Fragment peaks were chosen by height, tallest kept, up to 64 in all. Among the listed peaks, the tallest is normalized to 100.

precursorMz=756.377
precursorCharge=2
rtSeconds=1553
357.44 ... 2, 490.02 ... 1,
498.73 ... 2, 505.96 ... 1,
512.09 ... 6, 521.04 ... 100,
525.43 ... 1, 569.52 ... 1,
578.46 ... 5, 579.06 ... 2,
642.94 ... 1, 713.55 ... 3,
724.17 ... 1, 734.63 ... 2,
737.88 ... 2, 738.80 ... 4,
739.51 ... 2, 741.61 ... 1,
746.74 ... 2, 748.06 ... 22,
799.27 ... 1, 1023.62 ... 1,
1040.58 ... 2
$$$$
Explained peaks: y4 = 525.43, y6 +TS = 713.55, y9 +PTE = 1040.58, y9(2+) = 521.04, y10(2+) +D = 578.46, y9-18(2+) = 512.09
Candidates, best first:
1) NIEDPTETSPRPR, 99%
Modifications: none | Molecular formula: C62H102N20O24 | Monoisotopic mass: 1510.7376 Da | Backbone bonds with an ion: 4 of 12 | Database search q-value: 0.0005 | Precursor neutral mass: 1510.739 Da | Order not shown by the fragments: N1-E3, P5-E7, T8-S9, P10-R13

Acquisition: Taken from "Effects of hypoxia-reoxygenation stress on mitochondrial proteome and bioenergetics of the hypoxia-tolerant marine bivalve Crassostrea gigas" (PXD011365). The sample under study is from Magallana gigas. The sample: material: gill mitochondria. Digestion was done with trypsin. MS/MS fragmentation: CID. Fragment masses are of low resolution, good to about 0.5 m/z.